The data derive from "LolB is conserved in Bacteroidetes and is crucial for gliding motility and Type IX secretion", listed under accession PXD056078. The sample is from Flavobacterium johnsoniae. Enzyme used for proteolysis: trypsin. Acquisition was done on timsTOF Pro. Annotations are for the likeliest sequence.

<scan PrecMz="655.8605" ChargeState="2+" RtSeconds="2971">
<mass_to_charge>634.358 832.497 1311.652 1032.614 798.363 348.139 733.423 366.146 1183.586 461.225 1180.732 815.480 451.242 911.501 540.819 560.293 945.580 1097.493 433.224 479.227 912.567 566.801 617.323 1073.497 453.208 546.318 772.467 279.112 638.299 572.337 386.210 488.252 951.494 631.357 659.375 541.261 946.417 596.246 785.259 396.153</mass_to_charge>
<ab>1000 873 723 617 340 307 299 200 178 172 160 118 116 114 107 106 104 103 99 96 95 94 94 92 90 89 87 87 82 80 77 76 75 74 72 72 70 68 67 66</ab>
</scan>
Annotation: 634.36 y5+ | 733.42 y6+ | 832.50 y7+ | 945.58 y8+ | 1032.61 y9+ | 279.11 b2+ | 366.15 b3+ | 479.23 b4+ | 617.32 y5-NH3+ | 815.48 y7-NH3+ | 348.14 b3-H2O+ | 461.23 b4-H2O+ | 560.29 b5-H2O+ | 488.25 internal PLYN
Suggested sequence: MFSIVVPLYNK [very high, 99%]
Chemical formula: C63H99N13O15S | Theoretical neutral mass: 1309.7104 Da | Bond coverage: 5 of 10 | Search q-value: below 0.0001 | From protein: Candidate beta-glycosyltransferase Glycosyltransferase family 2 (Fjoh_0343, A5FN38) | Taxon: Flavobacterium johnsoniae | Observed mass: 1309.706 Da | Order taken from the database: M1-F2, P7-K11